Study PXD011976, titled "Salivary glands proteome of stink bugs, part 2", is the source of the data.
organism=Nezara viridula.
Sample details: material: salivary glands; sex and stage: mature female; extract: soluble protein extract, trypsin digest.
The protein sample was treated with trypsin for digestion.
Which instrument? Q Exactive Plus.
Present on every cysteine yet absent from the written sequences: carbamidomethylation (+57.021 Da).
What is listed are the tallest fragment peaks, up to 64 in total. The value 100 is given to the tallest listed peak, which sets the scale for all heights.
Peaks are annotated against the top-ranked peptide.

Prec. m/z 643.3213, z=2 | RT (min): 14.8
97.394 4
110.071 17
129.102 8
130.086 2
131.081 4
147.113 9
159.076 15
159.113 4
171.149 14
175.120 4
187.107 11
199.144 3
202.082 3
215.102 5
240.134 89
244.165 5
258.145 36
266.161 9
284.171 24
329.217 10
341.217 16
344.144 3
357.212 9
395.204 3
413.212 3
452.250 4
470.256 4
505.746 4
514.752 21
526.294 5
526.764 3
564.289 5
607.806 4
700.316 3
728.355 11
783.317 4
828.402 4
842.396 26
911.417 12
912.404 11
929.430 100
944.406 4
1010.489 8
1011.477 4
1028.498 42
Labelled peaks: 147.113 is y_1, 284.171 is y_2, 413.212 is y_3, 526.294 is y_4, 728.355 is y_6, 842.396 is y_7, 929.430 is y_8, 1028.498 is y_9, 514.752 is y_9(2+), 564.289 is y_10(2+), 607.806 is y_11(2+), 159.076 is b_2, 258.145 is b_3, 357.212 is b_4, 129.102 is y_1-18, 130.086 is y_1-17, 266.161 is y_2-18, 395.204 is y_3-18, 911.417 is y_8-18, 912.404 is y_8-17, 1010.489 is y_9-18, 1011.477 is y_9-17, 505.746 is y_9-18(2+), 240.134 is b_3-18, 131.081 is a_2, 329.217 is a_4, 159.113 is internal SV-28, 171.149 is internal VV-28, 187.107 is internal SV, 199.144 is internal VV, 202.082 is internal SN, 110.071 is imm. H
Sequence: ASVVSNSDLEHK - firm, 99%
PTMs: none
Theoretical neutral mass: 1284.6310 Da
Matched intensity: 89%
Bonds covered: 10 of 11
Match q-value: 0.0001
Source protein: PWWP domain-containing protein (NEZAVI_LOCUS12642, A0A9P0HL96)